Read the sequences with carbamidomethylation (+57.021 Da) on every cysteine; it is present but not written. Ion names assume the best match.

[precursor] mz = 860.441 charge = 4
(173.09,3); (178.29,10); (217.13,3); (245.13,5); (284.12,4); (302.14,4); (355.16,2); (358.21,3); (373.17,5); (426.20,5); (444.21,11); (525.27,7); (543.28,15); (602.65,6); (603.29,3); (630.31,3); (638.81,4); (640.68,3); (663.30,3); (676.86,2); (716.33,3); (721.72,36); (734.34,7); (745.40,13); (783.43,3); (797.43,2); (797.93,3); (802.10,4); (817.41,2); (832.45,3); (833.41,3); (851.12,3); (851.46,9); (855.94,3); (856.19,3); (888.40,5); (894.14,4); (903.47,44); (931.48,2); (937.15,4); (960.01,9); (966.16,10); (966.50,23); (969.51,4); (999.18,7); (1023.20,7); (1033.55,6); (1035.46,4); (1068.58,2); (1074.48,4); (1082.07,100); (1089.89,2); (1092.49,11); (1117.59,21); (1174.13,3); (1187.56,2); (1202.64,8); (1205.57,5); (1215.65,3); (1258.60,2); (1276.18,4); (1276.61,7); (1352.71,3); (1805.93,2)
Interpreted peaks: 832.45: y7, 969.51: y8 +H, 1068.58: y9 +V, 1215.65: y10 +F, 1352.71: y11 +H, 676.86: y11²⁺, 797.43: y13²⁺ +QI, 1805.93: y15 +PD, 903.47: y15²⁺, 602.65: y15³⁺, 960.01: y16²⁺ +L, 1033.55: y17²⁺ +F, 1082.07: y18²⁺ +P, 721.72: y18³⁺, 1117.59: y19²⁺ +A, 745.40: y19³⁺, 1174.13: y20²⁺ +L, 1202.64: y21²⁺ +G, 802.10: y21³⁺, 1276.18: y22²⁺ +F, 851.12: y22³⁺, 894.14: y23³⁺ +E, 937.15: y24³⁺ +E, 966.16: y25³⁺ +S, 999.18: y26³⁺ +V, 173.09: b2 +AT, 302.14: b3 +E, 373.17: b4 +A, 444.21: b5 +A, 543.28: b6 +V, 630.31: b7 +S, 888.40: b9 +EE, 1035.46: b10 +F, 1092.49: b11 +G, 1205.57: b12 +L, 1276.61: b13 +A, 358.21: y3-NH3, 284.12: b3-H2O, 355.16: b4-H2O, 426.20: b5-H2O, 525.27: b6-H2O, 1074.48: b11-H2O, 1187.56: b12-H2O, 1258.60: b13-H2O, 855.94: p-H2O⁴⁺, 856.19: p-NH3⁴⁺, 217.13: internal PF-CO, 245.13: internal PF, 797.93: y13²⁺ isotope, 851.46: y22³⁺ isotope, 966.50: y25³⁺ isotope
Suggested sequence: ATEAAVSEEFGLAPFLPDQIHFVHSQELLSR, probability 99%
Modifications: none
Chemical formula: C156H236N40O48
Monoisotopic mass: 3437.7256 Da
Share of listed intensity explained: 90%
Backbone bonds with an ion: 21 of 30
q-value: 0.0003
Protein: Aspartate--ammonia ligase (asnA, P63624)
Taxon: Escherichia coli
Order taken from the database: A1-T2, P17-D18, Q19-I20, S25-R31

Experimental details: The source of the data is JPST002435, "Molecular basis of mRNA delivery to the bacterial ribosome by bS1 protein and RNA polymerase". The analysed material came from Escherichia coli. Conditions of this sample: fraction: peptide SEC fraction 5. The protease used was trypsin. Mass spectrometer: Orbitrap Fusion Lumos. Fragmentation method: HCD.